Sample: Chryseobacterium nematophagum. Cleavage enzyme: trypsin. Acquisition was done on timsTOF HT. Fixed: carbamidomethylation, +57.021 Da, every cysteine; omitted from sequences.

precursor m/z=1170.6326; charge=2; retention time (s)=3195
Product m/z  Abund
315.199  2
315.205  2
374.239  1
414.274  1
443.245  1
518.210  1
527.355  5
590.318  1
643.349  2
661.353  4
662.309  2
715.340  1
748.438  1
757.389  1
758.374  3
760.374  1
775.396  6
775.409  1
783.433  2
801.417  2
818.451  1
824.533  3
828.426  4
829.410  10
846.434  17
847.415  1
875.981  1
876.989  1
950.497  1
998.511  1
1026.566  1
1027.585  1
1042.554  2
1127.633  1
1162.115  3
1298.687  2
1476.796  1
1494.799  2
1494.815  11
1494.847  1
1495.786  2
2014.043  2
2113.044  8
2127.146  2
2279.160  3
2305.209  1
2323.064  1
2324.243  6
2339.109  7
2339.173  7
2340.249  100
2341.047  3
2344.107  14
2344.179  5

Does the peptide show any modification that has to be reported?
No, nothing to report.

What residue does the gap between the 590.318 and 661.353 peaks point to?
That is a gap of 71.035, so it matches alanine (A) (residue mass 71.037).

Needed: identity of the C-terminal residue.
Lysine, written K.

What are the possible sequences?
LTLDFANAPVGNTSDPTVLVAPK
Confidence: 99%

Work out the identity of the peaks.
  2340.249 prec
  846.434 b8
  1494.815 y15
  829.410 b8-NH3
  775.396 b7
  527.355 y5
  661.353 b6
  828.426 b8-H2O
  758.374 b7-NH3
  1162.115 prec-NH3²⁺
  824.533 y8
  1298.687 y13
  315.205 y3
  783.433 y16²⁺
  1042.554 b10
  643.349 b6-H2O
  1127.633 y11
  590.318 b5
  1476.796 y15-H2O
  757.389 b7-H2O
  414.274 y4
  1026.566 y10
  875.981 y18²⁺
  998.511 y20-NH3²⁺
  443.245 b4

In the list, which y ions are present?
y3, y4, y5, y8, y10, y11, y13, y15, y16 and y18.

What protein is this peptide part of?
Aromatic hydrocarbon degradation protein (D1632_02810, A0A3M7LDW7), residues 286 to 308; number of other genes with the same peptide: 1.